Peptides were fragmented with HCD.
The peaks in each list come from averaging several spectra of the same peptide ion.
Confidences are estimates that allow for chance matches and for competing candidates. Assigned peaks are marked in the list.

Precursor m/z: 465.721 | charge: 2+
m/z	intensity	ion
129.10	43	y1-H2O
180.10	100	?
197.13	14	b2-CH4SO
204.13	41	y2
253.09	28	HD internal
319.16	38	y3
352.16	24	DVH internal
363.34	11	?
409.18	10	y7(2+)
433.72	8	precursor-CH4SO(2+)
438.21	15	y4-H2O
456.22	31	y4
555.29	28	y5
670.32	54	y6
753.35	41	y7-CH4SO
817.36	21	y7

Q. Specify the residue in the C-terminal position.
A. K, lysine.

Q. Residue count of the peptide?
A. Its length is 8 residues.

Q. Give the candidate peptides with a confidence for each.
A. IM[Oxidation]DVHDGK (confidence 99%)

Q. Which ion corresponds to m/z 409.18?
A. m/z 409.18 represents y7(2+), namely the last 7 residues (MDVHDGK), charge 2+.

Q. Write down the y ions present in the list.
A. y2, y3, y4, y5, y6 and y7.